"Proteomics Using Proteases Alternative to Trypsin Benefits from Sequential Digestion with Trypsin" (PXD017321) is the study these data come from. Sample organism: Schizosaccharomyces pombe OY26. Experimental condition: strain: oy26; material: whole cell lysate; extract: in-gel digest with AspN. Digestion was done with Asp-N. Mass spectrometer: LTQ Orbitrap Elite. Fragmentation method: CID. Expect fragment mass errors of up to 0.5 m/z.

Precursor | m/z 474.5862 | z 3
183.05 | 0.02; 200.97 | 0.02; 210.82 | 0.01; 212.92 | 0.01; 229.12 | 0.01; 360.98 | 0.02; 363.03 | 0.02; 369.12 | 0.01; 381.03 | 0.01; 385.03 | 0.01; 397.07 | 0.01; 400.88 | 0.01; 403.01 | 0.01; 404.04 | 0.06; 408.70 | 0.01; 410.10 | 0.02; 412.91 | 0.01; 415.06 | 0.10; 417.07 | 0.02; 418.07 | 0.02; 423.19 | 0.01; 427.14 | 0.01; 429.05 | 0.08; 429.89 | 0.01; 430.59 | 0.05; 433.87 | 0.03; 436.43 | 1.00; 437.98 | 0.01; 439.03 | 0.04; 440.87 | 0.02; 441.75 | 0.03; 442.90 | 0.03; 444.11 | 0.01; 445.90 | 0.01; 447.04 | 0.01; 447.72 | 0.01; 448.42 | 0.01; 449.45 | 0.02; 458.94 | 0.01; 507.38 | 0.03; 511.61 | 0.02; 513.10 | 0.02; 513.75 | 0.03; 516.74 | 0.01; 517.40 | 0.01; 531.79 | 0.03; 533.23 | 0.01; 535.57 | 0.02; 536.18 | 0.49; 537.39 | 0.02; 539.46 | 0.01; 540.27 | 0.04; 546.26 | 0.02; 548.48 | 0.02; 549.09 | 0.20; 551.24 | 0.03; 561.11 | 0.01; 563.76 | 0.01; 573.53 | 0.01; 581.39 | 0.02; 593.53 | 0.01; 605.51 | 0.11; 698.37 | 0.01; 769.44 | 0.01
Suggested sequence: DPLAKKAFQKEM[Oxidation]
Confidence: high
Error: -1.2 ppm
Bonds covered: 3 of 11
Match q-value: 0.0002
Protein match: Probable UTP--glucose-1-phosphate uridylyltransferase (fyu1, P78811)
Protein's organism: Schizosaccharomyces pombe
Measured neutral mass: 1420.737 Da
Order not shown by the fragments: D1-P2, A4-F8, Q9-M12
Peak identities: y10³⁺ (404.04) | b8²⁺ or y11³⁺ (436.43) | b5-H2O (507.38) | y9²⁺ (549.09) | y4 (551.24) | y10²⁺ (605.51)